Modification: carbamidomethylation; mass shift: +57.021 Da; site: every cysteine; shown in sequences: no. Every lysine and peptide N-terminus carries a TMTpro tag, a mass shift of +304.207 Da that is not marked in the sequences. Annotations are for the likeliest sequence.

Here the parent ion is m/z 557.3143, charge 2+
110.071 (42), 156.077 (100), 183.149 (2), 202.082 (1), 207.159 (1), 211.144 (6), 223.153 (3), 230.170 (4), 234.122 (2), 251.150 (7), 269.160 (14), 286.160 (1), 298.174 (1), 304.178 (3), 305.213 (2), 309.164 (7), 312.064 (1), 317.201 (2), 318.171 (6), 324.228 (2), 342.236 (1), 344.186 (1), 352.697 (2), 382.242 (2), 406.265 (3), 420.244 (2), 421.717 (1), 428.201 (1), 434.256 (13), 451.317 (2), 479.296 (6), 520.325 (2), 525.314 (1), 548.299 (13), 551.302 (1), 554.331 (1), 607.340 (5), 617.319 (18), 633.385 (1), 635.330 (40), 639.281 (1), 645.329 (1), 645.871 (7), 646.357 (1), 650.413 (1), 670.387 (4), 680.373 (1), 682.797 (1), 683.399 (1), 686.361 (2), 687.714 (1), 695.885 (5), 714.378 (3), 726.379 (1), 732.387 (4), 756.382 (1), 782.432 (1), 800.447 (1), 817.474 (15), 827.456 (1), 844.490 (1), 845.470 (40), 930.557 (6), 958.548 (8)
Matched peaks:
y1	156.077
y2	269.160
y3	382.242
y4	479.296
y6	680.373
b1	434.256
b2	548.299
b3	635.330
b4	732.387
b5	845.470
b6	958.548
y2-H2O	251.150
b3-H2O	617.319
b4-H2O	714.378
b5-H2O	827.456
a1	406.265
a3	607.340
a5	817.474
a6	930.557
int PL-CO	183.149
int NS	202.082
int PL	211.144
int SPL	298.174
int PLL	324.228
Imm-H	110.071
tag ion	305.213
Suggested sequence: ENSPLLH
Confidence in the match: firm, 99%
Modifications: only the fixed ones
Theoretical neutral mass: 1112.6151 Da
Error: -0.9 ppm
Explained intensity: 82%
Species: Homo sapiens
Termini: one end was not made by the enzyme

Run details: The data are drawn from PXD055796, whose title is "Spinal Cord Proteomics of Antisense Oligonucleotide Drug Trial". This one is from Homo sapiens. Sample details: run type: fraction series; material: spinal cord tissue; extract: high-pH reversed-phase peptide fraction; fraction: 56. Proteolytic enzyme: trypsin. Spectra were acquired by HCD fragmentation; the instrument was Orbitrap Astral.